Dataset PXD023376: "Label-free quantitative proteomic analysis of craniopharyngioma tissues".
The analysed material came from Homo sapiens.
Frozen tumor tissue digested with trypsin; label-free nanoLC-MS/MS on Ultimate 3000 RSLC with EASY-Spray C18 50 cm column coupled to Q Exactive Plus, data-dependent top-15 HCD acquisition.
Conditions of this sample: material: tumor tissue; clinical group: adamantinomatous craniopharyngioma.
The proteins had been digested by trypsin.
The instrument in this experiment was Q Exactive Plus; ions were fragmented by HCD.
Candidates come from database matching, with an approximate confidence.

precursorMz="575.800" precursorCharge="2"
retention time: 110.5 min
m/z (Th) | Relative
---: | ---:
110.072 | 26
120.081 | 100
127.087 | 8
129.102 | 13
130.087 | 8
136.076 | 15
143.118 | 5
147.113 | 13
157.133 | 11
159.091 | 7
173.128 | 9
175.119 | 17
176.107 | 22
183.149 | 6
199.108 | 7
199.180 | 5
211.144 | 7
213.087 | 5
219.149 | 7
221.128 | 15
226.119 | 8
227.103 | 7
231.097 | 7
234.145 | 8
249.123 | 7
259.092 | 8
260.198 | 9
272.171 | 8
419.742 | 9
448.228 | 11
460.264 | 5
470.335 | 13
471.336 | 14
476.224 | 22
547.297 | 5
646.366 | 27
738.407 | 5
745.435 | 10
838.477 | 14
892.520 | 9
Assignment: EEFVSVWVR
Posterior probability: 98%
PTMs: none
Molecular formula: C54H79N13O15
Calculated mass: 1149.5819 Da
Intensity explained: 35%
Fragment assignments: Imm-F (120.081) | Imm-W (159.091) | y1 (175.119) | a2 (231.097) | b2 (259.092) | y3 (460.264) | y5 (646.366) | y6 (745.435)